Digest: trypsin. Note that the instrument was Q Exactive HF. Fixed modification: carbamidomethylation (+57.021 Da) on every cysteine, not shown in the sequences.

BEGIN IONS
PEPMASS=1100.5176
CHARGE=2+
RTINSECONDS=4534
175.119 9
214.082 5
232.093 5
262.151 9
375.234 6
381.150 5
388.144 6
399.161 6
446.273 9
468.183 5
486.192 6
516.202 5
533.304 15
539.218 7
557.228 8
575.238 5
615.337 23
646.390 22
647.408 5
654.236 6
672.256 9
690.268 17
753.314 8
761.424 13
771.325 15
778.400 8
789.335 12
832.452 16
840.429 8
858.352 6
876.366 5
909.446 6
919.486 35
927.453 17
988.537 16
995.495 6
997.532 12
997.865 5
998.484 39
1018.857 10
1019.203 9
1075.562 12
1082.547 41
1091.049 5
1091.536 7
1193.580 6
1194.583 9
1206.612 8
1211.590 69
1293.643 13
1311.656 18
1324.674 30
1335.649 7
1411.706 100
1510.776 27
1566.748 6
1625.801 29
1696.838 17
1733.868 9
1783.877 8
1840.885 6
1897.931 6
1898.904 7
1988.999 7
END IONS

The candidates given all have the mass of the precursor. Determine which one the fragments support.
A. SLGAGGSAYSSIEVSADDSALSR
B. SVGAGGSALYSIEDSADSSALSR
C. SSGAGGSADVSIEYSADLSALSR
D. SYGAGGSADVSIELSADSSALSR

Selected: C, SSGAGGSADVSIEYSADLSALSR. The b and y ion matches total 5 for A, 5 for B, 23 for C and 6 for D.

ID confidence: 0.99
Labelled peaks: 175.119 (y(1)), 262.151 (y(2)), 375.234 (y(3)), 446.273 (y(4)), 533.304 (y(5)), 646.390 (y(6)), 832.452 (y(8)), 919.486 (y(9)), 1082.547 (y(10)), 1211.590 (y(11)), 1324.674 (y(12)), 1411.706 (y(13)), 1510.776 (y(14)), 1625.801 (y(15)), 1696.838 (y(16)), 1783.877 (y(17)), 1840.885 (y(18)), 1897.931 (y(19)), 232.093 (b(3)), 575.238 (b(8)), 690.268 (b(9)), 789.335 (b(10)), 876.366 (b(11)), 1193.580 (y(11)-H2O), 214.082 (b(3)-H2O), 399.161 (b(6)-H2O), 486.192 (b(7)-H2O), 557.228 (b(8)-H2O), 672.256 (b(9)-H2O), 771.325 (b(10)-H2O), 858.352 (b(11)-H2O), 1194.583 (y(11)-H2O 13C)